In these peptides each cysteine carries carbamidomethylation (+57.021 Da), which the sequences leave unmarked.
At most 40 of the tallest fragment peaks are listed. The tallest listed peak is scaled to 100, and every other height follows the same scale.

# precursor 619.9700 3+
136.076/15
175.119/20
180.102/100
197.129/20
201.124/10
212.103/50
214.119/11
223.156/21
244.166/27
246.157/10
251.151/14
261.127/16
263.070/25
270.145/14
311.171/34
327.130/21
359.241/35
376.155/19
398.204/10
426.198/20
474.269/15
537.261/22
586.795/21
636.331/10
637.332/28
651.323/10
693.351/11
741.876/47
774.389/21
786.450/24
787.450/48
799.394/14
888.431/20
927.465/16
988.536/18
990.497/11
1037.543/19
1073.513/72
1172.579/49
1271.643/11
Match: IM[Oxidation]DPNVVGQNHYDIAR [high]
Modifications: oxidation on M2
Chemical formula: C79H124N24O26S
Calculated mass: 1856.8839 Da
Mass error: +2.3 ppm
Intensity explained: 65%
Bonds covered: 13 of 15
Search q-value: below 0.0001
Peak identities: y1 (175.119), y2 (246.157), y3 (359.241), y4 (474.269), y5 (637.332), y6 (774.389), y7 (888.431), y9 (1073.513), y9++ (537.261), y10 (1172.579), y10++ (586.795), y11 (1271.643), y11++ (636.331), y12++ (693.351), y13++ (741.876), y14++ (799.394), b2 (261.127), b3 (376.155), b2-CH4SO (197.129), internal PN (212.103), internal NV (214.119), internal M[Oxidation]D (263.070), internal PNV (311.171), internal DPN (327.130), internal DPNV (426.198), Y immonium (136.076)

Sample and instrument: Digestion was done with trypsin. Fragmented using HCD.